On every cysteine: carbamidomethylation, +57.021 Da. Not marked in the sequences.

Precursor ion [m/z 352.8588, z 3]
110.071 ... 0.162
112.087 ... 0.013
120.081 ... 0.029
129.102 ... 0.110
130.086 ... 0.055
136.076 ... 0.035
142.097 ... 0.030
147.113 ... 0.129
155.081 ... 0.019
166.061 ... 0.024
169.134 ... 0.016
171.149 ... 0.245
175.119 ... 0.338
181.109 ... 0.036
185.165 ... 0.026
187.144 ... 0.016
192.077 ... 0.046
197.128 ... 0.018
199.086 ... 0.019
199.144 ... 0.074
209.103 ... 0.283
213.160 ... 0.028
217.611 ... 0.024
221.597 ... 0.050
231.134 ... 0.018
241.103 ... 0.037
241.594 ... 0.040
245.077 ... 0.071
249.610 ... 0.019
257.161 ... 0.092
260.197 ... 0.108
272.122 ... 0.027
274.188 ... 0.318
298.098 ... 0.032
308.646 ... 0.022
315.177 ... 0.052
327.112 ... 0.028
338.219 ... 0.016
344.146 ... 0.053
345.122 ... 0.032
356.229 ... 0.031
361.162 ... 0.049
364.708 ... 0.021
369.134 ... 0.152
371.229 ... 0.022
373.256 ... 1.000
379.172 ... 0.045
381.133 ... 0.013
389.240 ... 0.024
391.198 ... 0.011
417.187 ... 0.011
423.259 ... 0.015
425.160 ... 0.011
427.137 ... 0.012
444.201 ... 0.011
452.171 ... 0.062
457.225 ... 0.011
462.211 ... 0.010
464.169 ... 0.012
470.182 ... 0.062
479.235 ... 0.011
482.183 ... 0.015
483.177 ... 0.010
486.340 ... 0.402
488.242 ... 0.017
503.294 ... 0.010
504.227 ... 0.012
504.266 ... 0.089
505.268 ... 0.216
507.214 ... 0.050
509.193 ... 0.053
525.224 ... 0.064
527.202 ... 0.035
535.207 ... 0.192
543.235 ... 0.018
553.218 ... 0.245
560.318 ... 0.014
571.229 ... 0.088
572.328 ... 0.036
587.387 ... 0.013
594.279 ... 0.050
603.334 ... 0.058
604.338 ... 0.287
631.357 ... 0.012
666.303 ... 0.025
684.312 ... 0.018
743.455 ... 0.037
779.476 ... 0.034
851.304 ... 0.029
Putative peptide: AHCTTIVVR, 99%
Modifications: only the fixed ones
Share of listed intensity explained: 58%
Bonds covered: 7 of 8
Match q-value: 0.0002
Termini: one end was not made by the enzyme
Stretches of unproven order: A1-H2
Peak identities:
ion	m/z
y(3)	373.256
y(4)	486.340
y(1)	175.119
y(2)	274.188
b(2)	209.103
internal VV-CO	171.149
b(5)-H2O	553.218
imm(H)	110.071
b(3)	369.134
y(2)-NH3	257.161
b(5)	571.229
internal VV	199.144
b(4)	470.182
b(4)-H2O	452.171
a(2)	181.109
internal HC	298.098
y(3)-NH3	356.229
internal IV	213.160
internal IV-CO	185.165
b(6)-H2O	666.303
a(5)	543.235
b(6)	684.312
imm(R-NH3)	112.087
y(5)	587.387

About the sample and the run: Proteolysis: trypsin. Spectra from Orbitrap Exploris 480.